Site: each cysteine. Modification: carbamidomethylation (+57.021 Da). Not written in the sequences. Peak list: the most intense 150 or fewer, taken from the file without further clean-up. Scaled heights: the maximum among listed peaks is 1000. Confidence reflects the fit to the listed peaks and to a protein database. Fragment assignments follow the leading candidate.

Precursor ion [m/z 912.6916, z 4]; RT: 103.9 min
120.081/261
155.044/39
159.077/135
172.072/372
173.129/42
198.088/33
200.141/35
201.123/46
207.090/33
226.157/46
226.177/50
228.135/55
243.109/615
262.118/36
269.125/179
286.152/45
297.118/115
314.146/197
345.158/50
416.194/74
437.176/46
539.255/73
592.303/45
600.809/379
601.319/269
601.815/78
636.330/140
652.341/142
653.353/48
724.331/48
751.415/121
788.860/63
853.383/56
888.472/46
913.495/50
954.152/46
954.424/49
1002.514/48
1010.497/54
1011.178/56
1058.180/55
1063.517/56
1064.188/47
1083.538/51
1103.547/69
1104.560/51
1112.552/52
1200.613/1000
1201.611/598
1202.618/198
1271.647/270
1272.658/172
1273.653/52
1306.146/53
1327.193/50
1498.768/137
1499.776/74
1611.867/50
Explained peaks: 539.26: y4 | 652.34: y5 | 751.42: y6 | 888.47: y7 | 1002.51: y8 | 1103.55: y9 | 1200.61: y10 | 600.81: y10++ | 1271.65: y11 | 636.33: y11++ | 1498.77: y13 | 1611.87: y14 | 1010.50: y27+++ | 172.07: b2 | 243.11: b3 | 314.15: b4 | 592.30: y10-NH3++ | 155.04: b2-NH3 | 297.12: b4-NH3 | 286.15: a4 | 159.08: int SA | 200.14: int IN-CO | 228.14: int IN | 262.12: int NF | 120.08: imm F | 1104.56: y9 isotope | 1201.61: y10 isotope | 1202.62: y10 2nd isotope | 1272.66: y11 isotope | 1273.65: y11 2nd isotope | 1499.78: y13 isotope
First choice: GNAAFSAGNFTDAINHFTEAINLAPTNHVLYSNR
Estimated probability: 0.90
Lower-ranked matches: none close
Mods: none; Elemental formula: C161H239N47O51; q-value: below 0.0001; Neutral mass: 3646.737 Da

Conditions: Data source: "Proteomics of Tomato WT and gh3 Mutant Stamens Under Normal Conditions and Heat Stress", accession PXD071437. The sample derives from Solanum lycopersicum. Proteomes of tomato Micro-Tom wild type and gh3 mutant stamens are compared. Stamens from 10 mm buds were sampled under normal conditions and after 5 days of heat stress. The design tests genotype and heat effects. Sample conditions: strain: Micro-Tom; material: stamens from 10 mm floral buds. Protease for the digest: trypsin. Recorded on Q Exactive.